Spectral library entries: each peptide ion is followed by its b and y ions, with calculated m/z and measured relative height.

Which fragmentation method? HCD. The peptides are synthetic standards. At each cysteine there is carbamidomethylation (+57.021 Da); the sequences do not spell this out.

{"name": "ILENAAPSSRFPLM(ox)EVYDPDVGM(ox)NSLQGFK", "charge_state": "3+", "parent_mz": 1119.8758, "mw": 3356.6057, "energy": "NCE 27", "peak_list": [[147.113,0.07,"y1"],[227.175,0.33,"b2"],[351.203,0.22,"y3"],[356.218,0.13,"b3"],[470.261,0.10,"b4"],[479.261,0.09,"y4"],[499.242,0.36,"y9++"],[541.298,0.33,"b5"],[612.335,0.44,"b6"],[654.816,0.65,"y12++"],[679.377,0.05,"y6"],[712.330,0.06,"y13++"],[793.420,0.05,"y7"],[836.922,0.12,"b15++"],[886.456,0.11,"b16++"],[997.477,0.46,"y9"],[1039.553,0.06,"b10"],[1096.546,0.35,"y10"],[1186.621,0.17,"b11"],[1308.625,1.00,"y12"],[1373.646,0.49,"y24++"],[1409.165,0.15,"y25++"],[1423.652,0.28,"y13"],[1444.683,0.07,"y26++"],[1586.716,0.26,"y14"]]}

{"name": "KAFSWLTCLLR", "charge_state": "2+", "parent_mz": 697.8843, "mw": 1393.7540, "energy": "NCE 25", "peak_list": [[175.119,0.33,"y1"],[200.139,0.35,"b2"],[288.203,0.10,"y2"],[347.208,0.29,"b3"],[401.287,0.07,"y3"],[434.240,0.22,"b4"],[481.268,0.06,"y7++"],[561.318,0.27,"y4"],[598.318,0.10,"y9++"],[620.319,0.31,"b5"],[662.365,0.80,"y5"],[733.403,0.35,"b6"],[775.449,0.85,"y6"],[834.451,0.09,"b7"],[961.529,0.59,"y7"],[994.482,0.05,"b8"],[1048.561,0.81,"y8"],[1107.566,0.07,"b9"],[1195.629,1.00,"y9"],[1220.650,0.19,"b10"],[1266.666,0.91,"y10"]]}

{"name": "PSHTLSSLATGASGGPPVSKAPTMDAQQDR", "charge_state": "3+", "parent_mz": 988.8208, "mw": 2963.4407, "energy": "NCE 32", "peak_list": [[175.119,0.18,"y1"],[185.092,0.03,"b2"],[322.151,0.13,"b3"],[418.204,0.04,"y3"],[423.199,0.21,"b4"],[526.772,0.02,"b11++"],[531.238,0.07,"y9++"],[536.283,0.16,"b5"],[566.756,0.03,"y10++"],[617.300,0.42,"y5"],[623.315,0.10,"b6"],[630.804,0.02,"y11++"],[634.318,0.02,"b14++"],[662.828,0.06,"b15++"],[674.320,0.08,"y12++"],[710.347,0.12,"b7"],[711.355,0.07,"b16++"],[732.327,0.07,"y6"],[772.380,0.04,"y14++"],[820.907,0.46,"y15++"],[823.431,0.10,"b8"],[849.417,0.10,"y16++"],[863.368,0.06,"y7"],[877.928,0.11,"y17++"],[894.468,0.13,"b9"],[916.979,0.03,"b20++"],[921.444,0.18,"y18++"],[952.497,0.11,"b21++"],[956.963,0.07,"y19++"],[964.415,0.06,"y8"],[985.473,0.17,"y20++"],[995.516,0.09,"b10"],[1035.997,0.20,"y21++"],[1052.537,0.03,"b11"],[1061.468,1.00,"y9"],[1071.516,0.26,"y22++"],[1123.574,0.06,"b12"],[1128.058,0.10,"y23++"],[1132.505,0.44,"y10"],[1171.574,0.17,"y24++"],[1210.606,0.05,"b13"],[1215.090,0.34,"y25++"],[1260.600,0.12,"y11"],[1267.628,0.03,"b14"],[1271.632,0.21,"y26++"],[1322.156,0.15,"y27++"],[1324.649,0.14,"b15"],[1347.632,0.24,"y12"],[1446.701,0.04,"y13"],[1543.753,0.11,"y14"],[1640.806,0.07,"y15"]]}

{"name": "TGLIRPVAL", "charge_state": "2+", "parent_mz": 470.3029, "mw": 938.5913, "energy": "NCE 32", "peak_list": [[132.102,0.35,"y1"],[159.076,0.28,"b2"],[203.139,0.20,"y2"],[271.176,0.04,"b5++"],[272.160,0.19,"b3"],[302.207,0.01,"y3"],[319.703,0.07,"b6++"],[369.237,0.02,"b7++"],[385.245,0.01,"b4"],[399.260,0.08,"y4"],[404.756,0.02,"b8++"],[541.346,0.16,"b5"],[555.361,0.44,"y5"],[638.398,0.02,"b6"],[668.445,1.00,"y6"],[737.467,0.27,"b7"],[781.529,0.46,"y7"],[808.504,0.32,"b8"],[838.551,0.51,"y8"]]}

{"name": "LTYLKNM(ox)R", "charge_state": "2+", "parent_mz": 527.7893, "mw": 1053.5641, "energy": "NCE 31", "peak_list": [[175.119,0.09,"y1"],[215.139,0.44,"b2"],[282.650,0.07,"y4++"],[322.154,0.05,"y2"],[339.192,0.21,"y5++"],[378.202,0.21,"b3"],[420.723,1.00,"y6++"],[436.197,0.43,"y3"],[471.247,0.92,"y7++"],[491.286,0.05,"b4"],[564.292,0.90,"y4"],[677.376,0.71,"y5"],[840.440,0.67,"y6"],[941.487,0.13,"y7"]]}

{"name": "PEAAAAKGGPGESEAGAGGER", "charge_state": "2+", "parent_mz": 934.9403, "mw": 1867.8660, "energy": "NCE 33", "peak_list": [[227.103,0.18,"b2"],[298.140,0.33,"b3"],[369.177,0.23,"b4"],[440.214,0.34,"b5"],[511.251,0.29,"b6"],[617.300,0.11,"y7"],[639.346,0.14,"b7"],[679.818,0.14,"y15++"],[696.367,0.10,"b8"],[715.337,0.09,"y16++"],[750.856,0.12,"y17++"],[753.389,0.09,"b9"],[786.374,0.15,"y18++"],[821.893,0.21,"y19++"],[833.375,0.12,"y9"],[886.414,0.10,"y20++"],[1036.506,0.09,"b12"],[1116.492,0.32,"y12"],[1173.513,0.27,"y13"],[1230.535,1.00,"y14"],[1358.630,0.36,"y15"],[1429.667,0.26,"y16"],[1500.704,0.16,"y17"]]}